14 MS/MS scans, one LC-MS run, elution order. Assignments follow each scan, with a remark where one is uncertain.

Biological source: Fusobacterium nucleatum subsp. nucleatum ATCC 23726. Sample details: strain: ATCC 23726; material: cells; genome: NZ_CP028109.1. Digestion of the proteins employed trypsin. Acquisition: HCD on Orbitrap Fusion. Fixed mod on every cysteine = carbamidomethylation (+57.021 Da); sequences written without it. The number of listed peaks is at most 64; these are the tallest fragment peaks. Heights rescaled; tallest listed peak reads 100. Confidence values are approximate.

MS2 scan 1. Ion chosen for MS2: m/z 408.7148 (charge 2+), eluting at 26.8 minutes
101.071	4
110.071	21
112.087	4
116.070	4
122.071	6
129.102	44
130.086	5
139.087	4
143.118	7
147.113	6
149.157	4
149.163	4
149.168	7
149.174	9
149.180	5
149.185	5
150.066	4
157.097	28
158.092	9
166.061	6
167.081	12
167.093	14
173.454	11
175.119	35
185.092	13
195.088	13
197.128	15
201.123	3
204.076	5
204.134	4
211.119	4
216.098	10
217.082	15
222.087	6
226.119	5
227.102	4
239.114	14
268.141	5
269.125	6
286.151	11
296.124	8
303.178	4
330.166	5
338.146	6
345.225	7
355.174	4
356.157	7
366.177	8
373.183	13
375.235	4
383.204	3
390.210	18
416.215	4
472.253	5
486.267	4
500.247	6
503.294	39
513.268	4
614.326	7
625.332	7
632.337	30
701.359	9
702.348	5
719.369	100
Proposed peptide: unknown

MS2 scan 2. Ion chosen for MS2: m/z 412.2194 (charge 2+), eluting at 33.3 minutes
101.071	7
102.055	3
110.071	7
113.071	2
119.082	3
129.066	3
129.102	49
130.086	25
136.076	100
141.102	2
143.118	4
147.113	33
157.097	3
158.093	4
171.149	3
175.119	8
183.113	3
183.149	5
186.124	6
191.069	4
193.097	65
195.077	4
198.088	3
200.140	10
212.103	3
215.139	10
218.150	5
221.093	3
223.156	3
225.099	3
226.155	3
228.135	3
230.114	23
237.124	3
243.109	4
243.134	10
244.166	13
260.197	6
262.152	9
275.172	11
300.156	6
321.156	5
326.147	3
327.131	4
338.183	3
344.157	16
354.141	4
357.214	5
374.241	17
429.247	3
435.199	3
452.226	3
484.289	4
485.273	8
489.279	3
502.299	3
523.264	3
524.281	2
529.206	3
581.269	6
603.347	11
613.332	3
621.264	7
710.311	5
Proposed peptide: GYTQNIK, probability 0.40 / GYTQNLK, probability 0.40 / something unlisted, probability 0.20
Peak assignments under the best match: 101.07 = imm Q; 129.10 = y1-H2O; 130.09 = y1-NH3; 136.08 = imm Y; 147.11 = y1; 193.10 = a2; 200.14 = internal NI-CO; 212.10 = internal TQ-H2O; 221.09 = b2; 228.14 = internal NI; 230.11 = internal TQ; 243.11 = internal QN; 260.20 = y2; 326.15 = internal TQN-H2O; 344.16 = internal TQN; 357.21 = y3-NH3; 374.24 = y3; 484.29 = y4-H2O; 485.27 = y4-NH3; 502.30 = y4; 603.35 = y5

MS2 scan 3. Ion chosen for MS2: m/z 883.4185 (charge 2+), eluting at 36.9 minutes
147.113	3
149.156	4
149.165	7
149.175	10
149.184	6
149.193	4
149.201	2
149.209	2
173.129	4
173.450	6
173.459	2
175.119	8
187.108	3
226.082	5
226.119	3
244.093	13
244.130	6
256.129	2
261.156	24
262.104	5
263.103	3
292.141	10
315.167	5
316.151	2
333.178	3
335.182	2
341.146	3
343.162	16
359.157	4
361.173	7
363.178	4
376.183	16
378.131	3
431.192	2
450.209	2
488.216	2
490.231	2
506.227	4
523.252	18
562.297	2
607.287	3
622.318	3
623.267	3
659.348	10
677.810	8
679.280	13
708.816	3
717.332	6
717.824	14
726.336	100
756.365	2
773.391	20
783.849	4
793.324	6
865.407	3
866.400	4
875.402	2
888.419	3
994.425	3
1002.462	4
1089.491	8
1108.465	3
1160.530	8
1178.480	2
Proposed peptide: no peptide assigned

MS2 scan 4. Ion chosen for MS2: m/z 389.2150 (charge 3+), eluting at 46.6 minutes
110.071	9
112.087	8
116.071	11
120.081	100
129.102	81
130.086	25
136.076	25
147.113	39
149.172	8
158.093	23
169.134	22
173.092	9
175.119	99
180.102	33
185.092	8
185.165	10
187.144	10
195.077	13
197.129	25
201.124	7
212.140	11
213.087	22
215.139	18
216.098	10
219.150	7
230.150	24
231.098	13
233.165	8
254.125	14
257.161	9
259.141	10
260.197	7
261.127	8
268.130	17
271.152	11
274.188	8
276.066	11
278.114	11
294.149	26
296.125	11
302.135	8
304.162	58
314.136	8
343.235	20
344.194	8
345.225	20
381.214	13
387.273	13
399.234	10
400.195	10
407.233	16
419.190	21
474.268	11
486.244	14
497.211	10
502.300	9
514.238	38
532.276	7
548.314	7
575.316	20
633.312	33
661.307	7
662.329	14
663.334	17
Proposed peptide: unidentified

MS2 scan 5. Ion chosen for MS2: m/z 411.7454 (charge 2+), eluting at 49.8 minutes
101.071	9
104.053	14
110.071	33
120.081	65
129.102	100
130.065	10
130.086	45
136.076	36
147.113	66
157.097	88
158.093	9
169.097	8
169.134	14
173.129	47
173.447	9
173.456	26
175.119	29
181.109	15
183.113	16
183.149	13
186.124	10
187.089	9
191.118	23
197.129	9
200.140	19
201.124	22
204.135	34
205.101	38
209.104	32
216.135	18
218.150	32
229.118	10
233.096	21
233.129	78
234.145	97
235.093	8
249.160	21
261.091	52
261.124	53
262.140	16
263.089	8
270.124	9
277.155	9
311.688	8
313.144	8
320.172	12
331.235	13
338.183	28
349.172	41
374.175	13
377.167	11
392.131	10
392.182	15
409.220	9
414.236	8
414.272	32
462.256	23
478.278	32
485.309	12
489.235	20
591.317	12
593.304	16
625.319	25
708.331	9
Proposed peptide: no confident match

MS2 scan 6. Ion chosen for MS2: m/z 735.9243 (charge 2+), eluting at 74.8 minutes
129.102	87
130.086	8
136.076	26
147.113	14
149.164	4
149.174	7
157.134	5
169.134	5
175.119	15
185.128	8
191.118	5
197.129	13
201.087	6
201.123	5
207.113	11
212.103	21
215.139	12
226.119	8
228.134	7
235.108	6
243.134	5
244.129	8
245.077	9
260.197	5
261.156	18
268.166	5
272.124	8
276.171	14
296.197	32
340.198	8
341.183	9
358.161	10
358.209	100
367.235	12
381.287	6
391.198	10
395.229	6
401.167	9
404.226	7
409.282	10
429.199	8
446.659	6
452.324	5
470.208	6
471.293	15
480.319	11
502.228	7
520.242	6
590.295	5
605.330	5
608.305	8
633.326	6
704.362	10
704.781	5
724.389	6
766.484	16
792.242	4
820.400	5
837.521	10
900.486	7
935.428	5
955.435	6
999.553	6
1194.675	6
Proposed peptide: not identified
Part of the spectrum fits: FKDEIAPVVIPNK, charge 2, m/z 735.42; its peaks: 147.11 = y1; 261.16 = y2; 276.17 = b2; 358.21 = y3; 391.20 = b3; 471.29 = y4; 520.24 = b4; 633.33 = b5; 704.36 = b6; 766.48 = y7; 837.52 = y8; 900.49 = b8; 999.55 = b9; 1194.68 = y11

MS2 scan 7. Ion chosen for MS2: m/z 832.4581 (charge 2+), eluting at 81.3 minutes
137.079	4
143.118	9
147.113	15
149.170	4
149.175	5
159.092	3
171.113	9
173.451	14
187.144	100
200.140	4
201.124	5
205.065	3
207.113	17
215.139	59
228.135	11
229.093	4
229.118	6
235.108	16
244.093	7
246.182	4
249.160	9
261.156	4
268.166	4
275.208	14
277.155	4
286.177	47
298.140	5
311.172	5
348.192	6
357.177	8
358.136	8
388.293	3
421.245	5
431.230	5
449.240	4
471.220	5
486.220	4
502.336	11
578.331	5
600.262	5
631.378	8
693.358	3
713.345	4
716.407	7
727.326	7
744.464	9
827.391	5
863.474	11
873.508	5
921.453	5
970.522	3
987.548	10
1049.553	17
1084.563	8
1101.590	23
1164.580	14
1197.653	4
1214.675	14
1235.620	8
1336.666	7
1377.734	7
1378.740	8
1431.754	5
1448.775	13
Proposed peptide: no confident match
Part of the spectrum fits: TIAYLNNELENIKK, charge 2, m/z 831.96; its peaks: 147.11 = y1; 215.14 = b2; 275.21 = y2; 286.18 = b3; 388.29 = y3; 449.24 = b4; 502.34 = y4; 631.38 = y5; 744.46 = y6; 873.51 = y7; 987.55 = y8; 1101.59 = y9; 1214.68 = y10; 1377.73 = y11; 1448.78 = y12

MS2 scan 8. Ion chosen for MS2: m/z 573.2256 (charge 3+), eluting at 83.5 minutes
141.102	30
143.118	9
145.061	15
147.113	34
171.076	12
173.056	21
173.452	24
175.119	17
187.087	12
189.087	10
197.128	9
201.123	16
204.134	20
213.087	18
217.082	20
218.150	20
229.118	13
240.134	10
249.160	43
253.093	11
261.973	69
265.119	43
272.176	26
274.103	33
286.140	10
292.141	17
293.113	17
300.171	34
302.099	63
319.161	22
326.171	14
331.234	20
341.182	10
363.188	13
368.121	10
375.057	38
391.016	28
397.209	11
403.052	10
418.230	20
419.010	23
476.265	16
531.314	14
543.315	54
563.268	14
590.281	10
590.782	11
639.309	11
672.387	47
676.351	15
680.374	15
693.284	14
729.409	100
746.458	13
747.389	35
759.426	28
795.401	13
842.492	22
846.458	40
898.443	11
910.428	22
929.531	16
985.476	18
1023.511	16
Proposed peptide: unassigned

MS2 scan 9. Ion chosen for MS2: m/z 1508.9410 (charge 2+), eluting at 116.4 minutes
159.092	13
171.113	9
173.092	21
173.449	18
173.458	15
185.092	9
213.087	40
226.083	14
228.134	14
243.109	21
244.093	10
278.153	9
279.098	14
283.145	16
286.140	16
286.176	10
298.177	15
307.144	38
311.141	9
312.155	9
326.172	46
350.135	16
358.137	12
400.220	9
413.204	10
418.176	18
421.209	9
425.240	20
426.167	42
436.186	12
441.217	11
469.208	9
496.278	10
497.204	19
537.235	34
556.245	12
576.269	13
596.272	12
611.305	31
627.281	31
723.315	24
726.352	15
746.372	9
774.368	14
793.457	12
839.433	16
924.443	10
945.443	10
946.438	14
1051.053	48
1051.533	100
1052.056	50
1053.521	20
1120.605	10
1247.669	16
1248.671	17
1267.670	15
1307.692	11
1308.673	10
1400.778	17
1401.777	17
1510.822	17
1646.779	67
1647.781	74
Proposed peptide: no confident match

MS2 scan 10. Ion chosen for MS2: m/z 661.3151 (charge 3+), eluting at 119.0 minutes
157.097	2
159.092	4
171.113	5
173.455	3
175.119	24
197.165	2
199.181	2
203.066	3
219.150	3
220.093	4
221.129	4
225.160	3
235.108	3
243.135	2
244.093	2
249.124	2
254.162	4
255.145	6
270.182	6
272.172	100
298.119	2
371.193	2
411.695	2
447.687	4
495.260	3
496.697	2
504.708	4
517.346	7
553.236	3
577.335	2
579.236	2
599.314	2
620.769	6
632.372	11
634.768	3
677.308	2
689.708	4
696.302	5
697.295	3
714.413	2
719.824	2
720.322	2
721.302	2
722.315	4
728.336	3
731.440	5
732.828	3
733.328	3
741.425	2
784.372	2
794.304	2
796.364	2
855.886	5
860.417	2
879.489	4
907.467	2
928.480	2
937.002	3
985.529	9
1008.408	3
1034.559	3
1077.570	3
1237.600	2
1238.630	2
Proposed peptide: unidentified

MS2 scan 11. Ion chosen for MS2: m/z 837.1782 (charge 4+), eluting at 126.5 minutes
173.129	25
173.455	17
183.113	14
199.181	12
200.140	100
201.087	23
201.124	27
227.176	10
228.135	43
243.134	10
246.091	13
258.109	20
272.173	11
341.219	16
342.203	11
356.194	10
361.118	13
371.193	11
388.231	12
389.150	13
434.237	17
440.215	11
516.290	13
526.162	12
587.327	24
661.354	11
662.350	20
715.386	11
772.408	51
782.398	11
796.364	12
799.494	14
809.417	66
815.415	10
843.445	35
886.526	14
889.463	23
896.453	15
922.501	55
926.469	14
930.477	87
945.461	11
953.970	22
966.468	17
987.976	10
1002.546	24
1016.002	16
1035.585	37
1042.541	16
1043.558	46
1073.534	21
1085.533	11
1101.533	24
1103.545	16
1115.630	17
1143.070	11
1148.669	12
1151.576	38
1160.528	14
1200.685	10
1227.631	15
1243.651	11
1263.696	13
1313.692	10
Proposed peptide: no confident match

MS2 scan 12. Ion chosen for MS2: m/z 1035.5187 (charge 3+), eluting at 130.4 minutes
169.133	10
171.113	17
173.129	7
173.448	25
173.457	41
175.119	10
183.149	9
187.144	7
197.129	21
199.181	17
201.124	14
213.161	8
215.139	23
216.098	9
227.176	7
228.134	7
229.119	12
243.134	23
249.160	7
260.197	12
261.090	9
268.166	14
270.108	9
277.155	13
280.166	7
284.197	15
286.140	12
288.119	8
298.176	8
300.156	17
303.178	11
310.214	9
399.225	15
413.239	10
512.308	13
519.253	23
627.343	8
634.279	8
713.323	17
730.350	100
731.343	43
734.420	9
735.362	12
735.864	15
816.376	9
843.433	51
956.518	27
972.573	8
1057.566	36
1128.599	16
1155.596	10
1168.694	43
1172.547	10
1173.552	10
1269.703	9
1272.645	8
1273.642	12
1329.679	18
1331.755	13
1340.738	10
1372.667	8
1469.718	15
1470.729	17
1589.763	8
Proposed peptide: unknown
Part of the spectrum fits: IIGIDLGTTNSCVAVMEGGSATIIPNSEGAR, charge 3, m/z 1035.18; its peaks: 175.12 = y1; 227.18 = b2; 284.20 = b3; 303.18 = y3; 512.31 = b5; 519.25 = y5; 730.35 = y7; 843.43 = y8; 956.52 = y9; 1057.57 = y10; 1128.60 = y11; 1329.68 = y14; 1589.76 = y16

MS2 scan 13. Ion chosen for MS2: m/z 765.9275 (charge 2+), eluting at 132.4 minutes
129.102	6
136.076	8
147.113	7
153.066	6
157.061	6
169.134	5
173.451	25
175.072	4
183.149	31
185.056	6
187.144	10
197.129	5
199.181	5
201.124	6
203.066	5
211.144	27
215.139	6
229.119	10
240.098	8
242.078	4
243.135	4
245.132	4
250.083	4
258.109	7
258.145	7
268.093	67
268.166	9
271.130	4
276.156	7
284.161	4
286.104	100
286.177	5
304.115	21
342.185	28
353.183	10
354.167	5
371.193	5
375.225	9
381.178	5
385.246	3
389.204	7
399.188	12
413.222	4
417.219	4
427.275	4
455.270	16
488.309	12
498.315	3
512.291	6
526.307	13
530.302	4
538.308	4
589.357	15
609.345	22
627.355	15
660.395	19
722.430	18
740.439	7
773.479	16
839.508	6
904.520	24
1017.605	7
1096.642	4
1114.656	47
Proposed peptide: not identified

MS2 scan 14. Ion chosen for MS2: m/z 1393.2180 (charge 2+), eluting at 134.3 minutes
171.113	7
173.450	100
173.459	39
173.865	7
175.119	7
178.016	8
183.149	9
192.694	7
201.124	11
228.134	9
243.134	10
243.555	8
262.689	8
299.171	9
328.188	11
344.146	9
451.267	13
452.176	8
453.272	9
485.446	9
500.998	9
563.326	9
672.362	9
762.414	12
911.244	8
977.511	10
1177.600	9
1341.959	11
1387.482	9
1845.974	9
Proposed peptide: none found